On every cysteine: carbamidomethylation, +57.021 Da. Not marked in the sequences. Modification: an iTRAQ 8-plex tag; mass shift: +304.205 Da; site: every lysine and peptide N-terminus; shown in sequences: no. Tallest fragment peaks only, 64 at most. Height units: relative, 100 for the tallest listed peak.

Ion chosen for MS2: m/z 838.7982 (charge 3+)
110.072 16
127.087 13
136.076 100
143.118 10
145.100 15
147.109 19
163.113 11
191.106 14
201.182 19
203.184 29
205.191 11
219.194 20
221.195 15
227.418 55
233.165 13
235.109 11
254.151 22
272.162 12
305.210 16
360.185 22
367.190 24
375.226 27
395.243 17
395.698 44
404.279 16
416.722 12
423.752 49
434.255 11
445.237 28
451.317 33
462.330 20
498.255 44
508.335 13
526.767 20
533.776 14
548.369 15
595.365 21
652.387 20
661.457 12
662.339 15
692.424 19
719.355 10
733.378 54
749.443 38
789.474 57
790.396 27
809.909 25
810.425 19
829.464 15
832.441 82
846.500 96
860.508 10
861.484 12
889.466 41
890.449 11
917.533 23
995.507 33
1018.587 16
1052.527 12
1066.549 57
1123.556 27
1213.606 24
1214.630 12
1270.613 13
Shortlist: unassigned

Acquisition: This sample is of Capra hircus origin. Digested with trypsin. Mass spectrometer: Q Exactive HF.